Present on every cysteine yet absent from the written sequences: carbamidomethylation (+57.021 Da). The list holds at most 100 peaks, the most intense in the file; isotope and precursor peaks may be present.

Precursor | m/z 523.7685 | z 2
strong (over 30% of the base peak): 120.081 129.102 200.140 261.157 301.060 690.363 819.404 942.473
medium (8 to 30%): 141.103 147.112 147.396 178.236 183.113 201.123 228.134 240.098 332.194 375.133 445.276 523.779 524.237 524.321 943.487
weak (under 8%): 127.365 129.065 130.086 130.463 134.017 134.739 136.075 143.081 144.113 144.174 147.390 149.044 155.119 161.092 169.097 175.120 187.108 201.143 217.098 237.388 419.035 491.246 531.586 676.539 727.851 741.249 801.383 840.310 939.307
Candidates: {"NLENMLANK": "99%"}
Modifications: none; Formula: C43H75N13O15S; Theoretical neutral mass: 1045.5226 Da; Precursor mass error: -0.2 ppm; Matched intensity: 49%; Precursor neutral mass: 1045.522 Da
Identified fragments:
- 147.11: y1
- 261.16: y2
- 332.19: y3
- 445.28: y4
- 690.36: y6
- 819.40: y7
- 228.13: b2
- 129.10: y1-H2O
- 130.09: y1-NH3
- 801.38: y7-H2O
- 200.14: a2
- 375.13: int ENM
- 201.14: a2 iso1

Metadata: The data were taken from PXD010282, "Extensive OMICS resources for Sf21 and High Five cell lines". The study covers Spodoptera frugiperda and Trichoplusia ni. Experimental condition: strain: High Five; material: cells; extract: tryptic peptides, high pH reversed-phase prefractionated; method: MaxQuant Andromeda peak list, HCD FTMS. The digest was prepared with trypsin. Charge deconvolution was applied to those fragments whose charge was readable.